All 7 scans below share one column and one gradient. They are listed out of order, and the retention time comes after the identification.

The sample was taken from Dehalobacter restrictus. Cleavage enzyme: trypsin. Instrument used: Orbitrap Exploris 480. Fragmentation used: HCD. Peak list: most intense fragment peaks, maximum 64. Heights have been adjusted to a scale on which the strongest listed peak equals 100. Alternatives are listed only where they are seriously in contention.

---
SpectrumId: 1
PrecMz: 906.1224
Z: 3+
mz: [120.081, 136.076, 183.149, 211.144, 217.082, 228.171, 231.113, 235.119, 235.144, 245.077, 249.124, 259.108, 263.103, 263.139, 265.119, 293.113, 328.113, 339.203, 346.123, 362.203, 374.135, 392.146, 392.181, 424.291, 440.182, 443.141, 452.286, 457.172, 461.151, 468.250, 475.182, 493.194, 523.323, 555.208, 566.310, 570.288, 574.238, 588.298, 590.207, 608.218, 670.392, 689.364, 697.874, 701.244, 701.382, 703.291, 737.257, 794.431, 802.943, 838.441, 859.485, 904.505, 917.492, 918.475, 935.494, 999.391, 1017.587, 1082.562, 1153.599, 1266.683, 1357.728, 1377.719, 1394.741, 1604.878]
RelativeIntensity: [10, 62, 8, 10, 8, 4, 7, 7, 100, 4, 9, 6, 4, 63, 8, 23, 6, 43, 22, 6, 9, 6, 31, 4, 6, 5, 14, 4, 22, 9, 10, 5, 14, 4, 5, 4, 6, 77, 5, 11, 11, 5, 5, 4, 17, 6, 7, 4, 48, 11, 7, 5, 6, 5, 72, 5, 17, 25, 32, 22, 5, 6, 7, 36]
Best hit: VYEFDTEDIPLQIAFPHLPENTK
Confidence: very high
Ions assigned:
* 362.203 = y3
* 588.298 = y5
* 701.382 = y6
* 838.441 = y7
* 935.494 = y8
* 468.250 = y8^2
* 1082.562 = y9
* 1153.599 = y10
* 1266.683 = y11
* 1394.741 = y12
* 697.874 = y12^2
* 1604.878 = y14
* 802.943 = y14^2
* 859.485 = y15^2
* 263.139 = b2
* 392.181 = b3
* 999.391 = b8
* 570.288 = y5-18
* 917.492 = y8-18
* 918.475 = y8-17
* 1377.719 = y12-17
* 689.364 = y12-17^2
* 794.431 = y14-17^2
* 235.144 = a2
* 183.149 = int(IP-28)
* 211.144 = int(IP)
* 217.082 = int(DT)
* 235.119 = int(PH)
* 245.077 = int(ED)
* 263.103 = int(FD)
* 265.119 = int(YE-28)
* 293.113 = int(YE)
* 328.113 = int(DTE-18)
* 339.203 = int(PLQ)
* 346.123 = int(DTE)
* 374.135 = int(EFD-18)
* 392.146 = int(EFD)
* 440.182 = int(YEF)
* 452.286 = int(IPLQ)
* 461.151 = int(DTED)
* 493.194 = int(EFDT)
* 523.323 = int(PLQIA)
* 555.208 = int(YEFD)
* 670.392 = int(PLQIAF)
* 120.081 = F immonium
* 136.076 = Y immonium
Retention time: 73.0 min

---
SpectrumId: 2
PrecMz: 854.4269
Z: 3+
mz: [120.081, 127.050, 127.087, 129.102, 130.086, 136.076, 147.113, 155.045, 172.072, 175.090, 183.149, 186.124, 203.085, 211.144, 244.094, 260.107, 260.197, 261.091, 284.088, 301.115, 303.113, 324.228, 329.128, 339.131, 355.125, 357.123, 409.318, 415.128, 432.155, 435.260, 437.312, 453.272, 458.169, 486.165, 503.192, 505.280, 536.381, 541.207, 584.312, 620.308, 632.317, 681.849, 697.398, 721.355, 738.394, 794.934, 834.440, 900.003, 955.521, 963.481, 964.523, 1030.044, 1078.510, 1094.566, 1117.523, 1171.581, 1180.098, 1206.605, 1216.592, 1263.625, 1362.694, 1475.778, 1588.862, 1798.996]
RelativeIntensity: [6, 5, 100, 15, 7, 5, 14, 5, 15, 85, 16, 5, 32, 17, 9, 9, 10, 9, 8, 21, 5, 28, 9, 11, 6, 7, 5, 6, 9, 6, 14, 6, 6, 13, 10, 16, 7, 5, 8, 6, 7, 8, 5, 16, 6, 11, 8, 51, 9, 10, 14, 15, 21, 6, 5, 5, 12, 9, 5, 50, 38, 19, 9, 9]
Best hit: AMGNEMEPILIVGKDEITDNMIK
Confidence: very high
Ions assigned:
* 147.113 = y1
* 260.197 = y2
* 505.280 = y4
* 620.308 = y5
* 721.355 = y6
* 834.440 = y7
* 963.481 = y8
* 1078.510 = y9
* 1206.605 = y10
* 1263.625 = y11
* 632.317 = y11^2
* 1362.694 = y12
* 681.849 = y12^2
* 1475.778 = y13
* 738.394 = y13^2
* 1588.862 = y14
* 794.934 = y14^2
* 1798.996 = y16
* 900.003 = y16^2
* 964.523 = y17^2
* 1030.044 = y18^2
* 1094.566 = y19^2
* 1180.098 = y21^2
* 203.085 = b2
* 260.107 = b3
* 503.192 = b5
* 129.102 = y1-18
* 130.086 = y1-17
* 955.521 = y17-18^2
* 1171.581 = y21-17^2
* 357.123 = b4-17
* 486.165 = b5-17
* 175.090 = a2
* 172.072 = int(GN)
* 183.149 = int(PI-28)
* 186.124 = int(GK)
* 211.144 = int(PI)
* 244.094 = int(NE)
* 261.091 = int(EM)
* 301.115 = int(GNE)
* 303.113 = int(MGN)
* 324.228 = int(PIL)
* 432.155 = int(MGNE)
* 437.312 = int(PILI)
* 453.272 = int(EPIL)
* 536.381 = int(PILIV)
Retention time: 70.4 min

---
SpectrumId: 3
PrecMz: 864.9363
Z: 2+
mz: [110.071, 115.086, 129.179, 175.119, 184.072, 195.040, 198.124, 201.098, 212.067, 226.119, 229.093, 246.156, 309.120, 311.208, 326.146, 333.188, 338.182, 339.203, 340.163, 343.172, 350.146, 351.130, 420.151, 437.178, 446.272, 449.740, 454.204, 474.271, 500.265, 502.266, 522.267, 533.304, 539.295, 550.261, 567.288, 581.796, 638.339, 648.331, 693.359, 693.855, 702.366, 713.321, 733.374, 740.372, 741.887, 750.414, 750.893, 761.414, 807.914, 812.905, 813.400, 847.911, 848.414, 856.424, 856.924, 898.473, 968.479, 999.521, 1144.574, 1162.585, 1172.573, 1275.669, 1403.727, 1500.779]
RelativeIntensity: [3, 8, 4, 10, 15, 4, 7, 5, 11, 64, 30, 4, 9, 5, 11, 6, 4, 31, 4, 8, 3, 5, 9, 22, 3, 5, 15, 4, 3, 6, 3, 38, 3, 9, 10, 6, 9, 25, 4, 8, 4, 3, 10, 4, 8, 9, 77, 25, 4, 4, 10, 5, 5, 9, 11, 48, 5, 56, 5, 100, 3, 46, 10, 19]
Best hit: NNPQIYTHIDSLSAR
Confidence: very high
Ions assigned:
* 175.119 = y1
* 246.156 = y2
* 333.188 = y3
* 446.272 = y4
* 533.304 = y5
* 648.331 = y6
* 761.414 = y7
* 898.473 = y8
* 449.740 = y8^2
* 999.521 = y9
* 500.265 = y9^2
* 1162.585 = y10
* 581.796 = y10^2
* 1275.669 = y11
* 638.339 = y11^2
* 1403.727 = y12
* 702.366 = y12^2
* 1500.779 = y13
* 750.893 = y13^2
* 807.914 = y14^2
* 229.093 = b2
* 326.146 = b3
* 454.204 = b4
* 567.288 = b5
* 1144.574 = y10-18
* 693.359 = y12-18^2
* 693.855 = y12-17^2
* 741.887 = y13-18^2
* 212.067 = b2-17
* 309.120 = b3-17
* 437.178 = b4-17
* 550.261 = b5-17
* 713.321 = b6-17
* 201.098 = a2
* 539.295 = a5
* 856.424 = p-17^2
* 198.124 = int(PQ-28)
* 226.119 = int(PQ)
* 339.203 = int(PQI)
* 340.163 = int(NPQ)
* 502.266 = int(PQIY)
* 740.372 = int(PQIYTH)
* 110.071 = H immonium
* 856.924 = p-17^2 isotope
Retention time: 52.7 min

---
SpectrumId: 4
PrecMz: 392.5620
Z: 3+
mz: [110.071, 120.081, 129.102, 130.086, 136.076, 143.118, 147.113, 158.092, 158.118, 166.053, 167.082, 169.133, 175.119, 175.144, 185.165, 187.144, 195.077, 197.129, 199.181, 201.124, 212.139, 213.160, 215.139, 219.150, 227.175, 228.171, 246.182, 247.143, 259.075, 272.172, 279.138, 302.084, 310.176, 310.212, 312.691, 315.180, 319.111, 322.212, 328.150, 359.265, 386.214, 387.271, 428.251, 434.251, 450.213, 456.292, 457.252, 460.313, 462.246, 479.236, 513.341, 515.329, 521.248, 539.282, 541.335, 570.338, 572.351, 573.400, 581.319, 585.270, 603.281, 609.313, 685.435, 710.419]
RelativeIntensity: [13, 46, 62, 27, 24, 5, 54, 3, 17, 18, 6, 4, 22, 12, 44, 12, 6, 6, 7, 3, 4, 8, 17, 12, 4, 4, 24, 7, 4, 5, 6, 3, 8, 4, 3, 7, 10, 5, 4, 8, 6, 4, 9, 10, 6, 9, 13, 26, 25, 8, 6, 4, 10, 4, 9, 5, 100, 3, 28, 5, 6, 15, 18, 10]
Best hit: M[Oxidation]KPETLTLVK
Confidence: very high
Ions assigned:
* 147.113 = y1
* 246.182 = y2
* 359.265 = y3
* 460.313 = y4
* 573.400 = y5
* 603.281 = b5
* 129.102 = y1-18
* 130.086 = y1-17
* 228.171 = y2-18
* 212.139 = b2-64
* 539.282 = b5-64
* 585.270 = b5-18
Likely also present: KADIIIAAM[Oxidation]GR, charge 3, m/z 392.23; its peaks: y1 175.119, b4 428.251, y4 450.213, y5 521.248, b5 541.335
Retention time: 47.4 min

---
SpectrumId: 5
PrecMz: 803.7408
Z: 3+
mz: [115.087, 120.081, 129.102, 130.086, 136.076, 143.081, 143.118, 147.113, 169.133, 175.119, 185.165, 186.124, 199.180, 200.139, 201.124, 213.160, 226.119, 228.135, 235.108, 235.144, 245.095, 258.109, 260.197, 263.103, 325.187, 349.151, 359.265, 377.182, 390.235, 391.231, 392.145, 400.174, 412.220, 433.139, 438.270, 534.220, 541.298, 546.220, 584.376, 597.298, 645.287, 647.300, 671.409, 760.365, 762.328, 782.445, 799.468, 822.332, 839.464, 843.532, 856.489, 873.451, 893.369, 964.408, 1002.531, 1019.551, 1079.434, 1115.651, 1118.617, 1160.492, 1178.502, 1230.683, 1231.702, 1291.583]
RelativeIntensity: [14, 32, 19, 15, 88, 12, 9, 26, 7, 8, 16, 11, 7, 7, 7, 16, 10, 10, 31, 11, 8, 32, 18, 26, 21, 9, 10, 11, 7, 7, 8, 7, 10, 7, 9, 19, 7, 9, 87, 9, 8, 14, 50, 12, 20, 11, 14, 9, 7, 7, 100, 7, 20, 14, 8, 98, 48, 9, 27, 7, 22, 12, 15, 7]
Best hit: AADFELDMADVLVYGQSPGAVIK
Confidence: very high
Ions assigned:
* 147.113 = y1
* 260.197 = y2
* 359.265 = y3
* 584.376 = y6
* 671.409 = y7
* 799.468 = y8
* 856.489 = y9
* 1019.551 = y10
* 1118.617 = y11
* 1231.702 = y12
* 143.081 = b2
* 258.109 = b3
* 534.220 = b5
* 647.300 = b6
* 762.328 = b7
* 893.369 = b8
* 964.408 = b9
* 1079.434 = b10
* 1178.502 = b11
* 1291.583 = b12
* 129.102 = y1-18
* 130.086 = y1-17
* 782.445 = y8-17
* 391.231 = y8-18^2
* 839.464 = y9-17
* 1002.531 = y10-17
* 1160.492 = b11-18
* 115.087 = a2
* 185.165 = int(VL-28)
* 213.160 = int(VL)
* 226.119 = int(PGA)
* 228.135 = int(GAV)
* 235.108 = int(DF-28)
* 263.103 = int(DF)
* 325.187 = int(PGAV)
* 349.151 = int(YGQ)
* 392.145 = int(DFE)
* 433.139 = int(DMAD)
* 438.270 = int(PGAVI)
* 120.081 = F immonium
* 136.076 = Y immonium
Retention time: 74.9 min

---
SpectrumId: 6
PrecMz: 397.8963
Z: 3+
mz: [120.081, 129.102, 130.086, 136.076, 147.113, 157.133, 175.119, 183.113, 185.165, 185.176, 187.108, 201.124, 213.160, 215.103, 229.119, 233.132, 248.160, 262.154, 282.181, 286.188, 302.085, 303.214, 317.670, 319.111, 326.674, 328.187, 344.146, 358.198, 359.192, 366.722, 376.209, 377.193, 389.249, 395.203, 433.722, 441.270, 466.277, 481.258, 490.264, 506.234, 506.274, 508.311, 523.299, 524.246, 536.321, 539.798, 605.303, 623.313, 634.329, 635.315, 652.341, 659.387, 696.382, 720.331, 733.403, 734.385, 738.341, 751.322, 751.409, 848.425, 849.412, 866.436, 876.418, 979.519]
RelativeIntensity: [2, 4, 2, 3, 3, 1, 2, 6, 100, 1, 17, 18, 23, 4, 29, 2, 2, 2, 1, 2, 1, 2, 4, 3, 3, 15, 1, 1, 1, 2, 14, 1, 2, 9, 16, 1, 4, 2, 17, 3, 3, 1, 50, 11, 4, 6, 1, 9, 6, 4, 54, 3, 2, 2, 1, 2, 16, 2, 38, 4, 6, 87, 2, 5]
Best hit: IVIDVEGYRK
Confidence: very high
Ions assigned:
* 147.113 = y1
* 303.214 = y2
* 466.277 = y3
* 523.299 = y4
* 262.154 = y4^2
* 652.341 = y5
* 326.674 = y5^2
* 751.409 = y6
* 376.209 = y6^2
* 866.436 = y7
* 433.722 = y7^2
* 979.519 = y8
* 490.264 = y8^2
* 539.798 = y9^2
* 213.160 = b2
* 441.270 = b4
* 129.102 = y1-18
* 130.086 = y1-17
* 286.188 = y2-17
* 506.274 = y4-17
* 634.329 = y5-18
* 635.315 = y5-17
* 317.670 = y5-18^2
* 733.403 = y6-18
* 734.385 = y6-17
* 848.425 = y7-18
* 849.412 = y7-17
* 481.258 = y8-18^2
* 185.165 = a2
* 187.108 = int(DV-28)
* 201.124 = int(ID-28)
* 215.103 = int(DV)
* 229.119 = int(ID)
* 328.187 = int(VID)
* 344.146 = int(DVE)
* 377.193 = int(GYR)
* 506.234 = int(EGYR)
* 136.076 = Y immonium
Retention time: 51.6 min

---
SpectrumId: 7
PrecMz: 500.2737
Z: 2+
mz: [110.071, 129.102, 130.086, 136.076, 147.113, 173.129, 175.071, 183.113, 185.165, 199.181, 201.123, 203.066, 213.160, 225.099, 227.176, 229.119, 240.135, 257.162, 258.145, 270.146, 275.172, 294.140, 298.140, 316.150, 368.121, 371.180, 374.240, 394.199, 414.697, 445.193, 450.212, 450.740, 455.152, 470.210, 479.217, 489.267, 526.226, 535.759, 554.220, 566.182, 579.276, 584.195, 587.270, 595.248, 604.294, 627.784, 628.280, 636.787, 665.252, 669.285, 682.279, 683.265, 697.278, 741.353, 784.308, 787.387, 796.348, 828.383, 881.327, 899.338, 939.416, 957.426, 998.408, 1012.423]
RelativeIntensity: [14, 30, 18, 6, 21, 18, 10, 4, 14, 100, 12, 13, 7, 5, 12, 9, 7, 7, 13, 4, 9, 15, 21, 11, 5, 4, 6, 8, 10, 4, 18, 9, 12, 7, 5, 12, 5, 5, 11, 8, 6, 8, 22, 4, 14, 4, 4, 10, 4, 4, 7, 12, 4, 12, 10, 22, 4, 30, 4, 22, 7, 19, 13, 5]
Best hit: VLSLHGMSR
Confidence: high
Ions assigned:
* 450.212 = y4
* 587.270 = y5
* 294.140 = y5^2
* 787.387 = y7
* 394.199 = y7^2
* 450.740 = y8^2
* 213.160 = b2
* 185.165 = a2
* 110.071 = H immonium
Likely also present: LIDSLESHDDVQK, charge 3, m/z 500.25; its peaks: y1 147.113, b2 227.176, y2 275.172, y3 374.240, y4 489.267, y5 604.294, y6 741.353, y7 828.383, y8 957.426
Retention time: 46.1 min